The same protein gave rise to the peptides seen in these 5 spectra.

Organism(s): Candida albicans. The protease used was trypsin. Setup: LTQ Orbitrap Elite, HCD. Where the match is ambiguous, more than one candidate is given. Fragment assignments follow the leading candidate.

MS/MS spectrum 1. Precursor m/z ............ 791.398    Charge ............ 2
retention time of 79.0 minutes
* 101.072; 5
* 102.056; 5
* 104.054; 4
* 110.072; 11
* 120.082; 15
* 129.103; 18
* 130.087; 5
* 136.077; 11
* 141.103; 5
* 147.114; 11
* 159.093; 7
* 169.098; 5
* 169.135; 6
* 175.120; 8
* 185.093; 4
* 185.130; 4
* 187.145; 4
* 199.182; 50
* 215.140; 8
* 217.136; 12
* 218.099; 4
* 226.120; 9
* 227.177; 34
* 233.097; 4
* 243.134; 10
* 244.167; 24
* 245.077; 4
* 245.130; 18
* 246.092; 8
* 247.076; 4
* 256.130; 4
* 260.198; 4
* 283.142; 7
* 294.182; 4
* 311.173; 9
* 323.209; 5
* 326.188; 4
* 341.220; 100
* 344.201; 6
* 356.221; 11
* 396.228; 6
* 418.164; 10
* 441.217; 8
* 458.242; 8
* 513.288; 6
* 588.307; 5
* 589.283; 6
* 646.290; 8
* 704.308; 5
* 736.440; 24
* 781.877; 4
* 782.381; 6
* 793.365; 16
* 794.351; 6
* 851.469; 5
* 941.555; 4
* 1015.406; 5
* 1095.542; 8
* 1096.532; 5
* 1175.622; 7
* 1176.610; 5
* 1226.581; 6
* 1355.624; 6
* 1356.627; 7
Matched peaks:
| m/z | ion |
|---|---|
| 147.114 | y1 |
| 244.167 | y2 |
| 341.220 | y3 |
| 736.440 | y7 |
| 851.469 | y8 |
| 1095.542 | y10 |
| 1226.581 | y11 |
| 1355.624 | y12 |
| 227.177 | b2 |
| 356.221 | b3 |
| 129.103 | y1-H2O |
| 130.087 | y1-NH3 |
| 323.209 | y3-H2O |
| 199.182 | a2 |
| 215.140 | int. LE-CO |
| 226.120 | int. PQ |
| 243.134 | int. LE |
| 245.077 | int. DE |
| 247.076 | int. MD |
| 283.142 | int. PQG |
| 396.228 | int. PQGL |
| 101.072 | immonium Q |
| 102.056 | immonium E |
| 104.054 | immonium M |
| 1356.627 | y12 iso1 |
Best hit: ILEMDEDPQGLPPK
Confidence: 99%

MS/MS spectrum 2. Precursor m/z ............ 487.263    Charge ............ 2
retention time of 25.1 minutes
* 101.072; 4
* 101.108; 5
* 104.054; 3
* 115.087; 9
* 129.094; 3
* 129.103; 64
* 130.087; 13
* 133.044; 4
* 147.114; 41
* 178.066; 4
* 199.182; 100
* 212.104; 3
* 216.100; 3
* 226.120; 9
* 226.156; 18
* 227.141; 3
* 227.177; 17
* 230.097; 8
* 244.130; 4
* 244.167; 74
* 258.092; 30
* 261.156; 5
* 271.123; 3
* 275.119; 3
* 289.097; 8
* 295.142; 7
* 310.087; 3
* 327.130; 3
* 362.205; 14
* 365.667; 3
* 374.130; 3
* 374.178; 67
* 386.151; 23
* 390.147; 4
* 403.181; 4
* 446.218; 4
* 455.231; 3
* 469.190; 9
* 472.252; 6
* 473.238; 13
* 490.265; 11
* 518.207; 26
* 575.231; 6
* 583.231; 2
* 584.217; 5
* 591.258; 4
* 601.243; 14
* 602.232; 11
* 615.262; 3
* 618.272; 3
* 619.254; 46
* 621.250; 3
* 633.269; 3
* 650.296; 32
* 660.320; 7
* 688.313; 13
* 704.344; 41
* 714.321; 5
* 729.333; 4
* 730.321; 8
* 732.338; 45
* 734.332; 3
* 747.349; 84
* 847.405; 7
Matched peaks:
| m/z | ion |
|---|---|
| 147.114 | y1 |
| 261.156 | y2 |
| 362.205 | y3 |
| 490.265 | y4 |
| 650.296 | y5 |
| 747.349 | y6 |
| 374.178 | y6^2 |
| 227.177 | b2 |
| 129.103 | y1-H2O |
| 130.087 | y1-NH3 |
| 244.130 | y2-NH3 |
| 472.252 | y4-H2O |
| 473.238 | y4-NH3 |
| 633.269 | y5-NH3 |
| 729.333 | y6-H2O |
| 730.321 | y6-NH3 |
| 365.667 | y6-NH3^2 |
| 199.182 | a2 |
| 216.100 | int. TN |
| 230.097 | int. PC[Carbamidomethyl]-CO |
| 258.092 | int. PC[Carbamidomethyl] |
| 289.097 | int. C[Carbamidomethyl]Q |
| 386.151 | int. PC[Carbamidomethyl]Q |
| 390.147 | int. C[Carbamidomethyl]QT |
| 601.243 | int. PC[Carbamidomethyl]QTN |
| 101.072 | immonium Q |
| 101.108 | immonium K |
| 133.044 | immonium C(cam) |
Best hit: ILPC[Carbamidomethyl]QTNK
Confidence: 99%

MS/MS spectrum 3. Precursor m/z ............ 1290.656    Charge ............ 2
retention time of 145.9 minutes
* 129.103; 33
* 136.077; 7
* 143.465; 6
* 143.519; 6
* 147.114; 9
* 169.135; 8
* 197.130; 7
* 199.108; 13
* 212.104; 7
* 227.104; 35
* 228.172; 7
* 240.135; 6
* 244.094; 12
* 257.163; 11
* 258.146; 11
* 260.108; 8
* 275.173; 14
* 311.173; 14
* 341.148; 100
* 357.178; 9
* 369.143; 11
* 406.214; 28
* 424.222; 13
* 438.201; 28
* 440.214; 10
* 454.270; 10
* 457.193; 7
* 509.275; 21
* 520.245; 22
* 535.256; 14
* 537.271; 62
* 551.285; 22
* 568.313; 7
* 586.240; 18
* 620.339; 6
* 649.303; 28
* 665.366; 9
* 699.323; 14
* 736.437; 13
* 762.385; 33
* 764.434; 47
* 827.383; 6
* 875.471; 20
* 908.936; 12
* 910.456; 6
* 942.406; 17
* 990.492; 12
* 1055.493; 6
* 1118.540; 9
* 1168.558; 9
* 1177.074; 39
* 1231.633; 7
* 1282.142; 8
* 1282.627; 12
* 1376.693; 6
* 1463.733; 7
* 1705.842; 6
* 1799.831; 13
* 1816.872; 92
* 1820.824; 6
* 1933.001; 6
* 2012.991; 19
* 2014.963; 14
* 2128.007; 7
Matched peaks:
| m/z | ion |
|---|---|
| 147.114 | y1 |
| 275.173 | y2 |
| 406.214 | y3 |
| 535.256 | y4 |
| 649.303 | y5 |
| 762.385 | y6 |
| 875.471 | y7 |
| 990.492 | y8 |
| 1231.633 | y10 |
| 1816.872 | y15 |
| 908.936 | y15^2 |
| 2012.991 | y17 |
| 1177.074 | y20^2 |
| 228.172 | b2 |
| 454.270 | b4 |
| 568.313 | b5 |
| 665.366 | b6 |
| 764.434 | b7 |
| 1705.842 | b15 |
| 129.103 | y1-H2O |
| 257.163 | y2-H2O |
| 258.146 | y2-NH3 |
| 1799.831 | y15-NH3 |
| 1168.558 | y20-NH3^2 |
| 551.285 | b5-NH3 |
| 736.437 | a7 |
| 1282.142 | precursor-NH3^2 |
| 169.135 | int. VP-CO |
| 197.130 | int. VP |
| 199.108 | int. PT |
| 212.104 | int. NP |
| 227.104 | int. PE |
| 244.094 | int. EN |
| 260.108 | int. MQ |
| 311.173 | int. NPV |
| 341.148 | int. PEN |
| 357.178 | int. IQD |
| 438.201 | int. PENP |
| 440.214 | int. VPEN |
| 457.193 | int. PTEE |
| 537.271 | int. PENPV |
| 586.240 | int. PTEEE |
| 699.323 | int. PTEEEI |
Best hit: KVPENPVPTEEEIQDILNEMQK
Confidence: 99%

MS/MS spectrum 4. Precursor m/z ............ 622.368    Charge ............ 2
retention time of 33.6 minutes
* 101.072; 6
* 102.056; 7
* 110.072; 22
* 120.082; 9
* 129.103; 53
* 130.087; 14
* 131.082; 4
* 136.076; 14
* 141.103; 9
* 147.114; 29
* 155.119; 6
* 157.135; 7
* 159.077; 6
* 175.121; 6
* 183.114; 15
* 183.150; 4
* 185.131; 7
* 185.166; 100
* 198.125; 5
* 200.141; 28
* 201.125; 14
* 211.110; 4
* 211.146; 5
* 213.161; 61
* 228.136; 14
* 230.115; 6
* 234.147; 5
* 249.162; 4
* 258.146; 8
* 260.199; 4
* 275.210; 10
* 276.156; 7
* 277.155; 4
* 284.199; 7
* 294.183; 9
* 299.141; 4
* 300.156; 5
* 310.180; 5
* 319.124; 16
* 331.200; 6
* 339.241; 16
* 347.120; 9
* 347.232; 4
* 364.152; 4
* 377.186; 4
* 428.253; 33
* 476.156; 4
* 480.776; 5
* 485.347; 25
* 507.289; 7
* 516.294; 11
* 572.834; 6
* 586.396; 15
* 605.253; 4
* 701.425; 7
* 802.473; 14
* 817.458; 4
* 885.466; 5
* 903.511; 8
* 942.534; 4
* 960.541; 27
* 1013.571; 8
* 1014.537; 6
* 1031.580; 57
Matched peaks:
| m/z | ion |
|---|---|
| 147.114 | y1 |
| 275.210 | y2 |
| 485.347 | y4 |
| 586.396 | y5 |
| 701.425 | y6 |
| 802.473 | y7 |
| 960.541 | y9 |
| 480.776 | y9^2 |
| 1031.580 | y10 |
| 516.294 | y10^2 |
| 572.834 | y11^2 |
| 213.161 | b2 |
| 284.199 | b3 |
| 129.103 | y1-H2O |
| 130.087 | y1-NH3 |
| 942.534 | y9-H2O |
| 1013.571 | y10-H2O |
| 507.289 | y10-H2O^2 |
| 185.166 | a2 |
| 131.082 | int. GT-CO |
| 157.135 | int. LA-CO |
| 159.077 | int. GT |
| 183.150 | int. PL-CO |
| 185.131 | int. LA |
| 211.146 | int. PL |
| 230.115 | int. AGT |
| 339.241 | int. PLK |
Best hit: VLAGTTDTPLKK
Confidence: 99%

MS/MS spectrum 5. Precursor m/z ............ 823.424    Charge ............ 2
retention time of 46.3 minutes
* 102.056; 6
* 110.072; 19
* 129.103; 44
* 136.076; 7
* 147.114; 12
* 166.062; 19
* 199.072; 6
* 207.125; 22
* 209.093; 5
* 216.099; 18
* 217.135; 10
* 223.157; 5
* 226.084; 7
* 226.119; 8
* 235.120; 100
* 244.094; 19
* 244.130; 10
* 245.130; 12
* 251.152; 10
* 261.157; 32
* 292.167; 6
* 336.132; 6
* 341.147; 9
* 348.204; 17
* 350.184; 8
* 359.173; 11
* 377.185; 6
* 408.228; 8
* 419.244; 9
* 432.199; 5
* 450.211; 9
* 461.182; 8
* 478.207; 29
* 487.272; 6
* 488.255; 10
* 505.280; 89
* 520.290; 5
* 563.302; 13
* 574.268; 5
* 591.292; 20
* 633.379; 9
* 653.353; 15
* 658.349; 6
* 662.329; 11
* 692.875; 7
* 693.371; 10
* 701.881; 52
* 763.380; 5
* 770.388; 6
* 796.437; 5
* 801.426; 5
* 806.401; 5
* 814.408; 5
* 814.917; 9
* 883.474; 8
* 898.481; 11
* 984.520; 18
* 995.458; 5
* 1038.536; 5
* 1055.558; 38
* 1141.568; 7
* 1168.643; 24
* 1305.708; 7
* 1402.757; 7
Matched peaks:
| m/z | ion |
|---|---|
| 147.114 | y1 |
| 261.157 | y2 |
| 408.228 | y3 |
| 505.280 | y4 |
| 633.379 | y5 |
| 796.437 | y6 |
| 883.474 | y7 |
| 984.520 | y8 |
| 1055.558 | y9 |
| 1168.643 | y10 |
| 1305.708 | y11 |
| 653.353 | y11^2 |
| 1402.757 | y12 |
| 701.881 | y12^2 |
| 244.094 | b2 |
| 341.147 | b3 |
| 478.207 | b4 |
| 591.292 | b5 |
| 662.329 | b6 |
| 763.380 | b7 |
| 1141.568 | b10 |
| 129.103 | y1-H2O |
| 244.130 | y2-NH3 |
| 487.272 | y4-H2O |
| 488.255 | y4-NH3 |
| 1038.536 | y9-NH3 |
| 692.875 | y12-H2O^2 |
| 693.371 | y12-NH3^2 |
| 226.084 | b2-H2O |
| 461.182 | b4-NH3 |
| 574.268 | b5-NH3 |
| 995.458 | b9-H2O |
| 216.099 | a2 |
| 450.211 | a4 |
| 814.917 | precursor-NH3^2 |
| 207.125 | int. PH-CO |
| 217.135 | int. PF-CO |
| 223.157 | int. HL-CO |
| 235.120 | int. PH |
| 245.130 | int. PF |
| 251.152 | int. HL |
| 292.167 | int. YK |
| 348.204 | int. PHL |
| 359.173 | int. PFN |
| 419.244 | int. PHLA |
| 520.290 | int. PHLAT |
| 102.056 | immonium E |
| 110.072 | immonium H |
| 136.076 | immonium Y |
Best hit: NEPHLATSYKPFNK
Confidence: 99%

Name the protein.
Glycerol-3-phosphate dehydrogenase (GUT2, A0A1D8PMP1).

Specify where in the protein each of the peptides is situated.
NEPHLATSYKPFNK (34-47), ILEMDEDPQGLPPK (290-303), VLAGTTDTPLKK (352-363), KVPENPVPTEEEIQDILNEMQK (363-384), ILPCQTNK (471-478).

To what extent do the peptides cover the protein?
Sequence coverage: 69/650 residues, 11%.